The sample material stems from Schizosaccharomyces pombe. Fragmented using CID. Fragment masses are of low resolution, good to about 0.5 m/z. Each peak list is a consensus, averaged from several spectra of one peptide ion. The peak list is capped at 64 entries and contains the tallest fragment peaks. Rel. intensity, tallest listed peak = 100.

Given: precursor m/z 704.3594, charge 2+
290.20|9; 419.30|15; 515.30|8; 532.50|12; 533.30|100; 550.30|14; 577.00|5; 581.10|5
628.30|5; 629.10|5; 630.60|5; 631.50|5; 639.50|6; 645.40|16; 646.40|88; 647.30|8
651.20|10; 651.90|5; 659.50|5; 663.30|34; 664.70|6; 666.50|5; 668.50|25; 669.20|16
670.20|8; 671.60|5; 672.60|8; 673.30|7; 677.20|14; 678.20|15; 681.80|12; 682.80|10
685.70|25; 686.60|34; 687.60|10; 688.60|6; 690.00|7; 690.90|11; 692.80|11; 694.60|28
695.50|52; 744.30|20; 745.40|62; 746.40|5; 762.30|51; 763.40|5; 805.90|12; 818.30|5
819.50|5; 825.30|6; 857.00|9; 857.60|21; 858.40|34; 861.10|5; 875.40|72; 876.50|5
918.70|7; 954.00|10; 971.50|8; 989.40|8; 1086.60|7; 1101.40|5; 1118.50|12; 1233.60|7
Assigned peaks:
y2	290.20
y3	419.30
y4-H2O	515.30
y4	533.30
b5	550.30
y5-H2O	628.30
b6-H2O	645.40
y5	646.40
y5 M+1	647.30
b6	663.30
parent-H2O²⁺	695.50
b7-H2O	744.30
y6	745.40
y6 M+1	746.40
b7	762.30
b7 M+1	763.40
b8-H2O	857.60
y7	858.40
b8	875.40
b8 M+1	876.50
b9	989.40
y9	1086.60
b10-NH3	1101.40
b10	1118.50
b11	1233.60
Likeliest peptide: GYTDLLVLNEDR
P(correct): 0.99
Modifications: none
Formula: C61H98N16O22
Calculated mass: 1406.7042 Da
Intensity explained: 63%
Organism: Schizosaccharomyces pombe